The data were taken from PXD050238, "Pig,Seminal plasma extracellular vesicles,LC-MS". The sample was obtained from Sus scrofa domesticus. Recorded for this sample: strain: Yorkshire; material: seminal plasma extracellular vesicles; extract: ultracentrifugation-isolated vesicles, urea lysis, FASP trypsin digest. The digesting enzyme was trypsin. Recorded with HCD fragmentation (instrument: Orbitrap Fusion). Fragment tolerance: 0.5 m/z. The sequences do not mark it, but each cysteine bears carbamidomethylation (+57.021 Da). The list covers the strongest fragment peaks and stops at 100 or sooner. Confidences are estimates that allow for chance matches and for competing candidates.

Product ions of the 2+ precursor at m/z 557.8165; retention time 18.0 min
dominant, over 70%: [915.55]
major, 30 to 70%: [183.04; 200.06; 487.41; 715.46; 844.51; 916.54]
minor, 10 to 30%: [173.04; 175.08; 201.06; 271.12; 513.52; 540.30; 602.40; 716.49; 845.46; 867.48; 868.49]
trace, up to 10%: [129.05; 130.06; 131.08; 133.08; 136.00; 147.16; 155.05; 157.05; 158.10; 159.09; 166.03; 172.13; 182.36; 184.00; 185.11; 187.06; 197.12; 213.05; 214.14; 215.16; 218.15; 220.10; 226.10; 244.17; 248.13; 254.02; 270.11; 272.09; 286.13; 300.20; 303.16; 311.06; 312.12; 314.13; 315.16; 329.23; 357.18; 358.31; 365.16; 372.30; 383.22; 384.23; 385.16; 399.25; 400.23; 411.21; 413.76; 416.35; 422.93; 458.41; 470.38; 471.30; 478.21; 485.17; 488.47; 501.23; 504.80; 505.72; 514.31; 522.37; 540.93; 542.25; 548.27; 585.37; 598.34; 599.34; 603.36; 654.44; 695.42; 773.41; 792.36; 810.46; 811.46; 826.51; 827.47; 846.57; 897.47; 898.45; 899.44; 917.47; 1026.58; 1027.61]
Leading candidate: AQAELN(+0.98)ALKR
Confidence: strong
Modified residues: deamidation on N6
Molecular formula: C47H83N15O16
Bonds covered: 8 of 9
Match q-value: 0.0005
Residues whose order the peaks leave open: A1-Q2
Assignments: a2 (172.13), y1 (175.08), b2-NH3 (183.04), b2 (200.06), b3 (271.12), y2 (303.16), a4 (372.30), b4-NH3 (383.22), y3-NH3 (399.25), b4 (400.23), y3 (416.35), y8++ (458.41), y4 (487.41), y4 13C (488.47), y5-NH3 (585.37), y5 (602.40), y5 13C (603.36), y6 (715.46), y6 13C (716.49), y7-H2O (826.51), y7 (844.51), y8 (915.55), y8 13C (916.54), y9-NH3 (1026.58), y9-NH3 13C (1027.61)